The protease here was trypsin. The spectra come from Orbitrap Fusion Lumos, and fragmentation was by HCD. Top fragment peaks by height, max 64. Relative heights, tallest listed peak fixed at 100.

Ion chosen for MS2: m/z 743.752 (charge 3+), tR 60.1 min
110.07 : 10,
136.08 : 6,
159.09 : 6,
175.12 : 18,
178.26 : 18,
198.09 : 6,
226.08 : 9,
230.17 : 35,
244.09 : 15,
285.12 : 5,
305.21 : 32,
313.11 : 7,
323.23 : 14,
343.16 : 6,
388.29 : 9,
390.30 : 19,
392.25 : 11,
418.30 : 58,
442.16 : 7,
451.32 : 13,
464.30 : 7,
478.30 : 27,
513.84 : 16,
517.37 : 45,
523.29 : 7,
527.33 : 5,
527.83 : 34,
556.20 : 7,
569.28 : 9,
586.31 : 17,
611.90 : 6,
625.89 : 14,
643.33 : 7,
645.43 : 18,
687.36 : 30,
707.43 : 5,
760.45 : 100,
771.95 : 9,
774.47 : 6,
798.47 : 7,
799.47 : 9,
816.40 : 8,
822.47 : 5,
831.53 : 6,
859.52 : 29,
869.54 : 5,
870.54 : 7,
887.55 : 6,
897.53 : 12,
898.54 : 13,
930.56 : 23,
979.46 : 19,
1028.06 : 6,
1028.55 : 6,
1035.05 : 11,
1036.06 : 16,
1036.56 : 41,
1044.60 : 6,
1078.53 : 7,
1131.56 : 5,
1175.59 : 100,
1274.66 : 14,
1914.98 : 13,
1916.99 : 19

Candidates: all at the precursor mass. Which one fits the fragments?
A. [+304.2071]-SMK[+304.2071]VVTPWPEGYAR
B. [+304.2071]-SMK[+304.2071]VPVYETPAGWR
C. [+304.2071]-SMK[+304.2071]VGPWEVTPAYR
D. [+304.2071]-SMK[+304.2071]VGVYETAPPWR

B

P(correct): 99%
What each peak is: 136.08 Imm-Y | 159.09 Imm-W | 175.12 y1 | 305.21 whole tag | 392.25 b1 | 478.30 b3++ | 523.29 b2 | 527.83 b4++ | 569.28 y5-NH3 | 586.31 y5 | 625.89 b6++ | 687.36 y6 | 707.43 b7++ | 771.95 b8++ | 816.40 y7 | 822.47 b9++ | 979.46 y8 | 1028.06 b13++ | 1078.53 y9 | 1175.59 y10 | 1274.66 y11